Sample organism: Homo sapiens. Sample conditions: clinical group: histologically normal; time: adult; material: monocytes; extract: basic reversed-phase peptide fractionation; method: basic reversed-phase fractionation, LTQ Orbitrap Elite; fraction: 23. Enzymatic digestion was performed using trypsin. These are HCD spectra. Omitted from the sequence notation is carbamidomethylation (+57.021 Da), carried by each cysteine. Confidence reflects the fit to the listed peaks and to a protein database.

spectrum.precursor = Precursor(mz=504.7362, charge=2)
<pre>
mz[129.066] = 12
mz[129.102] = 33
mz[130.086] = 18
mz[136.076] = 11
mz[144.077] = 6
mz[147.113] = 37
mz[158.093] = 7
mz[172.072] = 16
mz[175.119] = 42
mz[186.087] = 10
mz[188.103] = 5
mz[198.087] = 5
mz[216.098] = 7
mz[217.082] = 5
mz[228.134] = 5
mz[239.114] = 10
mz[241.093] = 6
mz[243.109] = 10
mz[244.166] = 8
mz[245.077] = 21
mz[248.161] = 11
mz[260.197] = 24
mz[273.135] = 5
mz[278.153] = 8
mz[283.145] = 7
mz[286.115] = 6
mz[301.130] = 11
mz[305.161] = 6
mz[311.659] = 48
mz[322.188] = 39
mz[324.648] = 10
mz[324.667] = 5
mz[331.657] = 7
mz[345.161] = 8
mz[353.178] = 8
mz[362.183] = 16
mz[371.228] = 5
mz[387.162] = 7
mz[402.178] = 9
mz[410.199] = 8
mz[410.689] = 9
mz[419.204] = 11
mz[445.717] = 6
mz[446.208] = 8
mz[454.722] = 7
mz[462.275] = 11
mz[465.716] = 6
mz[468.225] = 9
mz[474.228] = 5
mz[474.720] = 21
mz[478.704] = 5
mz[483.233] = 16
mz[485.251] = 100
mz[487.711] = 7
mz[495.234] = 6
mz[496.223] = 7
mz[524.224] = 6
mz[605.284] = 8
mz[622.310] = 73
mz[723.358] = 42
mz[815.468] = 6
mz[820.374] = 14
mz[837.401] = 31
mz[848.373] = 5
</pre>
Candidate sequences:
* [+43.0058]-GANTHYFR: 99%
Modifications: carbamylation on the N-terminus; Monoisotopic mass: 1007.4573 Da; Precursor error: +0.5 ppm; Intensity explained: 65%; Bonds covered: 7 of 7; Neutral mass: 1007.458 Da
Marked peaks:
<pre>
mz[129.066] = 12 "?"
mz[129.102] = 33 "?"
mz[130.086] = 18 "?"
mz[136.076] = 11 "imm Y"
mz[144.077] = 6 "a2"
mz[147.113] = 37 "?"
mz[158.093] = 7 "y1-NH3"
mz[172.072] = 16 "b2"
mz[175.119] = 42 "y1"
mz[186.087] = 10 "int(AN)"
mz[188.103] = 5 "int(NT-CO)"
mz[198.087] = 5 "int(NT-H2O)"
mz[216.098] = 7 "int(NT)"
mz[217.082] = 5 "?"
mz[228.134] = 5 "?"
mz[239.114] = 10 "int(TH)"
mz[241.093] = 6 "?"
mz[243.109] = 10 "?"
mz[244.166] = 8 "?"
mz[245.077] = 21 "?"
mz[248.161] = 11 "?"
mz[260.197] = 24 "?"
mz[273.135] = 5 "int(HY-CO)"
mz[278.153] = 8 "?"
mz[283.145] = 7 "?"
mz[286.115] = 6 "b3"
mz[301.130] = 11 "int(HY)"
mz[305.161] = 6 "y2-NH3"
mz[311.659] = 48 "y4(2+)"
mz[322.188] = 39 "y2"
mz[324.648] = 10 "?"
mz[324.667] = 5 "?"
mz[331.657] = 7 "?"
mz[345.161] = 8 "?"
mz[353.178] = 8 "y5-H2O(2+)"
mz[362.183] = 16 "y5(2+)"
mz[371.228] = 5 "?"
mz[387.162] = 7 "b4"
mz[402.178] = 9 "int(THY)"
mz[410.199] = 8 "y6-H2O(2+)"
mz[410.689] = 9 "y6-NH3(2+)"
mz[419.204] = 11 "y6(2+)"
mz[445.717] = 6 "y7-H2O(2+)"
mz[446.208] = 8 "y7-NH3(2+)"
mz[454.722] = 7 "y7(2+)"
mz[462.275] = 11 "?"
mz[465.716] = 6 "?"
mz[468.225] = 9 "y3-NH3"
mz[474.228] = 5 "?"
mz[474.720] = 21 "?"
mz[478.704] = 5 "?"
mz[483.233] = 16 "?"
mz[485.251] = 100 "y3"
mz[487.711] = 7 "?"
mz[495.234] = 6 "?"
mz[496.223] = 7 "precursor-NH3(2+)"
mz[524.224] = 6 "b5"
mz[605.284] = 8 "y4-NH3"
mz[622.310] = 73 "y4"
mz[723.358] = 42 "y5"
mz[815.468] = 6 "?"
mz[820.374] = 14 "y6-NH3"
mz[837.401] = 31 "y6"
mz[848.373] = 5 "?"
</pre>